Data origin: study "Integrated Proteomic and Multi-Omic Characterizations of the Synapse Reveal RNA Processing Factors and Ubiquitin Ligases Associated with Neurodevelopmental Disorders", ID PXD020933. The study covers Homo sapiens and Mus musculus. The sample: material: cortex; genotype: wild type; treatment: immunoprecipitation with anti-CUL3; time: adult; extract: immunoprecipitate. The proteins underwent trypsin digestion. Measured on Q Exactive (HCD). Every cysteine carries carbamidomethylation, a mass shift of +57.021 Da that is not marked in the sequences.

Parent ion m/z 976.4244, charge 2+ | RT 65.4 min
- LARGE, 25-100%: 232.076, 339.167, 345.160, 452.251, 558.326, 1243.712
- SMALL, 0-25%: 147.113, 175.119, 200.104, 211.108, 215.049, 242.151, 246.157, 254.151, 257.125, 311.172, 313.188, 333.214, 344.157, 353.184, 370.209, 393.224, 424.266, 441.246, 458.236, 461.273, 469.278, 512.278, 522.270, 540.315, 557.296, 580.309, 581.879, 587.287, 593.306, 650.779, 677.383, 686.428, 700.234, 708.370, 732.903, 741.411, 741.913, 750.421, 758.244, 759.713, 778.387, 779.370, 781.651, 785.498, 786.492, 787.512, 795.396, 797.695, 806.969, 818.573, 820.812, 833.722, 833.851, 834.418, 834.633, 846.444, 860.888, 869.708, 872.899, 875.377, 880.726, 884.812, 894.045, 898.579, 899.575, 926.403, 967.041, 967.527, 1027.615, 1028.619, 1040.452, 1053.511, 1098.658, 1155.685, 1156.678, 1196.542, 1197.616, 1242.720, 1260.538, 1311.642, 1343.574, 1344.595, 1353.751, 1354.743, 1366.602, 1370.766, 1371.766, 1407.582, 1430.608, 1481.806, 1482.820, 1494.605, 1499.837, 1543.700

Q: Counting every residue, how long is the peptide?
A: 17 residues in total.

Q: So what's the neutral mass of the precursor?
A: In daltons, 1950.834, from (m/z − 1.00728) × 2.

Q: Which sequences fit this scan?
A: ACLISM[+15.9949]GYNM[+15.9949]GEAEFAR (0.99)

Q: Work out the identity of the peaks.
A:
175.119: y1
232.076: b2
246.157: y2
345.160: b3
393.224: y3
522.270: y4
593.306: y5
779.370: y7
860.888: y15^2
926.403: y8
1040.452: y9
1196.542: y11-CH4SO
1260.538: y11
1343.574: y12-CH4SO
1407.582: y12
1430.608: y13-CH4SO
1494.605: y13

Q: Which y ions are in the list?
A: y1, y2, y3, y4, y5, y7, y8, y9, y11, y12, y13 and y15.

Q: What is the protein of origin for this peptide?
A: Isoform 2 of Alpha-actinin-1 (ACTN1, P12814-2, Homo sapiens), residues 773 to 789; the same sequence is also encoded elsewhere (other genes: 3).